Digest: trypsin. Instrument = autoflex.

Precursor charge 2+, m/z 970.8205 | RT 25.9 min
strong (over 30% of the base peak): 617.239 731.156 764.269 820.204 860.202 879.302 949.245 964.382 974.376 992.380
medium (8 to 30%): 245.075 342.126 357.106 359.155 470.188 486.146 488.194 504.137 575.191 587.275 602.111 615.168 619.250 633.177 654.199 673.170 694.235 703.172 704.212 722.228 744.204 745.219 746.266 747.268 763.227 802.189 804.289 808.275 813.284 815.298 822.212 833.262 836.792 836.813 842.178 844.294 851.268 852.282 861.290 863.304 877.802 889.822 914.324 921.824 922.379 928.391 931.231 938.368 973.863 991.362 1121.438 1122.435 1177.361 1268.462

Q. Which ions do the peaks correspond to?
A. 245.08: int. DE, 359.16: b(4), 470.19: b(5)-H2O, 488.19: b(5), 575.19: y(6)-H3PO4, 617.24: b(6), 673.17: y(6), 722.23: y(7)-H3PO4, 746.27: b(7)-H2O, 764.27: b(7), 802.19: y(7)-H2O, 815.30: b(8)-CH4SO, 820.20: y(7), 851.27: y(8)-H3PO4, 861.29: b(8)-H2O, 879.30: b(8), 921.82: precursor-H3PO4^2, 928.39: b(9)-CH4SO, 931.23: y(8)-H2O, 949.25: y(8), 974.38: b(9)-H2O, 992.38: b(9), 1121.44: b(10), 1122.44: b(10) isotope, 1177.36: y(10), 1268.46: b(11)

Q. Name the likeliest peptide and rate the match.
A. AADTEEM[+15.9949]DIEM[+15.9949]DS[+79.9663]GDEA (0.99)